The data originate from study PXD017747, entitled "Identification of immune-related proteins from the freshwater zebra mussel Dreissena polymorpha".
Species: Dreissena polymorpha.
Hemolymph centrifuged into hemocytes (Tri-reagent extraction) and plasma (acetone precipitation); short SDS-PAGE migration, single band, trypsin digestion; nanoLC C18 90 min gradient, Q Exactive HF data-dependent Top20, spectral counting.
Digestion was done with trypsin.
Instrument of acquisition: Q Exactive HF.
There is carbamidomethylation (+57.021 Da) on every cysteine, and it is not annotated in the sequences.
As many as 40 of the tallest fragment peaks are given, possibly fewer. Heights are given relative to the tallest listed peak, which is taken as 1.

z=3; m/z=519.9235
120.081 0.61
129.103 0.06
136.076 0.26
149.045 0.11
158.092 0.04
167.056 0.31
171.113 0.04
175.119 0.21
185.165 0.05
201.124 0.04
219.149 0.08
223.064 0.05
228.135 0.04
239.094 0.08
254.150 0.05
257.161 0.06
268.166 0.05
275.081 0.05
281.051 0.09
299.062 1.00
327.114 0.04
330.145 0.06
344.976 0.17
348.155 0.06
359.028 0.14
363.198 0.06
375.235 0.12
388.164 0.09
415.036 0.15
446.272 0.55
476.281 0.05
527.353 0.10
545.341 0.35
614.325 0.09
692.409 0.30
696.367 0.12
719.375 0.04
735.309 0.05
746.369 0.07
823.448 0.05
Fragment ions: 120.081 is F immonium | 136.076 is Y immonium | 158.092 is y(1)-NH3 | 171.113 is int(VA) | 175.119 is y(1) | 201.124 is int(TV) | 228.135 is b(2) | 257.161 is y(2)-NH3 | 275.081 is int(NC) | 330.145 is int(PSY-H2O) | 348.155 is int(PSY) | 375.235 is y(3) | 388.164 is b(3) | 446.272 is y(4) | 545.341 is y(5) | 692.409 is y(6) | 735.309 is b(6) | 823.448 is y(7)
Peptide call: INCPSYMFVATVR (99%)
Modifications: only the fixed ones
Precursor error: +0.5 ppm
Intensity explained: 50%
Bond coverage: 8 of 12
Looks chimeric with: SRIEQMLGYLSTR [z=3] - 363.198 is y(3) | 476.281 is y(4) | 614.325 is b(5) | 696.367 is y(6)